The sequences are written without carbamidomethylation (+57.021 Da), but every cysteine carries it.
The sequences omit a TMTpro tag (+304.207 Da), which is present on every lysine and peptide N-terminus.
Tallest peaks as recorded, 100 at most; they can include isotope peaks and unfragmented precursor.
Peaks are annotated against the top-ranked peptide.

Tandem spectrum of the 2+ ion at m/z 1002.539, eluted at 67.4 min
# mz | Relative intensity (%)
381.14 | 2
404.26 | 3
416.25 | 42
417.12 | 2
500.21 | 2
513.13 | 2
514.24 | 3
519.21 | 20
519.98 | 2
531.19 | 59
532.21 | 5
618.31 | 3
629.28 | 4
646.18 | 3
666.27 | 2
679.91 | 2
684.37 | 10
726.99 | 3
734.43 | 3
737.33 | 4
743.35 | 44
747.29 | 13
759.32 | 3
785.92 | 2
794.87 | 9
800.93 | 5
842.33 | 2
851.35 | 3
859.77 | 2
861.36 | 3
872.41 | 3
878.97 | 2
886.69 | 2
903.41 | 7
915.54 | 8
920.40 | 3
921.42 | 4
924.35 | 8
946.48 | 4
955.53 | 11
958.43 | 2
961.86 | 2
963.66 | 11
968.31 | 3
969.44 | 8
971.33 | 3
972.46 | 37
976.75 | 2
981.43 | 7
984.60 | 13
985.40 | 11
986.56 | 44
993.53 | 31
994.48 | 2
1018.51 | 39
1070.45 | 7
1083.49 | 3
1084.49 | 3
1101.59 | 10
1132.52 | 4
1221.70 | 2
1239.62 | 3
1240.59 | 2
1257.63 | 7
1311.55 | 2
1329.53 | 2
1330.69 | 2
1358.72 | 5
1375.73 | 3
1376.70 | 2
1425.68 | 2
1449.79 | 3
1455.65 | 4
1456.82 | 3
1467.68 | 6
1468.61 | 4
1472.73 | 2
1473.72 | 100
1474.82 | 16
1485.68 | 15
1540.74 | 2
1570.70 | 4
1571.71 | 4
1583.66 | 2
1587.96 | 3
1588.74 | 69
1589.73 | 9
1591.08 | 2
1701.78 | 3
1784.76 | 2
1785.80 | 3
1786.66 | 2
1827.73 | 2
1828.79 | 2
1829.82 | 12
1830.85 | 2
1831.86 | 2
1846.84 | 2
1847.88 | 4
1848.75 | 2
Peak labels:
404.26: b(1)
416.25: y(3)
417.12: y(3) 13C
514.24: y(4)-NH3
519.21: b(2)
531.19: y(4)
532.21: y(4) 13C
618.31: b(3)
646.18: y(5)
743.35: y(12)++
747.29: b(4)
759.32: y(6)
794.87: b(11)++
800.93: y(13)++
872.41: y(7)
903.41: b(5)
969.44: y(8)-NH3
986.56: y(8)
993.53: prec-H2O++
1018.51: b(6)
1083.49: y(9)-H2O
1101.59: y(9)
1132.52: b(7)
1239.62: y(10)-H2O
1257.63: y(10)
1358.72: b(9)
1455.65: b(10)-H2O
1467.68: y(12)-H2O
1473.72: b(10)
1474.82: b(10) 13C
1485.68: y(12)
1570.70: b(11)-H2O
1588.74: b(11)
1589.73: b(11) 13C
1701.78: b(12)
1829.82: b(13)
1830.85: b(13) 13C
Peptide call: VDVERDNLLDDLQR, probability 99%
Molecular formula: C78[13C]7H143N23[15N]2O30 | Matched intensity: 71% | Source protein: Desmin (DES, P17661) | Location: 176-189 | Taxon: Homo sapiens | Order not fixed by the main ion series: none

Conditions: The sample was prepared from Homo sapiens. For digestion, trypsin was used. Instrument: Orbitrap Fusion Lumos (fragmentation by CID). MS2 resolution: low (0.5 m/z tolerance).